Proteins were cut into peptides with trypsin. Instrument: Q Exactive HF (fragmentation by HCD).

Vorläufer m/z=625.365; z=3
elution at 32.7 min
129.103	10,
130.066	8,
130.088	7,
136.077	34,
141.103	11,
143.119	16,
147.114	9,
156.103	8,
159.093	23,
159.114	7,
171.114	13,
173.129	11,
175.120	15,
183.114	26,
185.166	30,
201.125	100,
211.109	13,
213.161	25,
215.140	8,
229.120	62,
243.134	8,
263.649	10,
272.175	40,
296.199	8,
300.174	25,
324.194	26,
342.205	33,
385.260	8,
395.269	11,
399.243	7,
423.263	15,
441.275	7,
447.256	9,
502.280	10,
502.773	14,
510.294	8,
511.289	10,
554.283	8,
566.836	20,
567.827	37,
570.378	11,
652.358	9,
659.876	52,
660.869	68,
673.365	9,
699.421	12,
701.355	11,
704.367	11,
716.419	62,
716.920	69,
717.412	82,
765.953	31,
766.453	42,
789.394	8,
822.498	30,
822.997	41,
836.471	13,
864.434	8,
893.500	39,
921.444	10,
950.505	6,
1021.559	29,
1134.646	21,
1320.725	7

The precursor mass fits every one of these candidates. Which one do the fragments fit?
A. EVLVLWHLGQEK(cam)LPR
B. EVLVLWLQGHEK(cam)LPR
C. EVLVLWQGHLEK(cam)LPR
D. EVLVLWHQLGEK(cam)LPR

Chosen: B (EVLVLWLQGHEK(cam)LPR). The counts of b and y ions that match are 13 for A, 18 for B, 13 for C and 13 for D.

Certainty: fairly high, 90%
Fragment assignments: 201.125 -> a2 | 717.412 -> y11++ | 660.869 -> y10++ | 229.120 -> b2 | 272.175 -> y2 | 893.500 -> y7 | 567.827 -> y9++ | 342.205 -> b3 | 185.166 -> internal VL-CO | 1021.559 -> y8 | 324.194 -> b3-H2O | 213.161 -> internal VL | 300.174 -> internal LW | 159.093 -> imm W | 1134.646 -> y9 | 423.263 -> b4-H2O | 175.120 -> y1 | 502.773 -> y8-NH3++ | 211.109 -> b2-H2O | 836.471 -> y6 | 699.421 -> y5 | 570.378 -> y4 | 511.289 -> y8++ | 502.280 -> y8-H2O++ | 652.358 -> y10-NH3++ | 447.256 -> y7++ | 385.260 -> y3 | 1320.725 -> y10 | 441.275 -> b4 | 399.243 -> internal VLW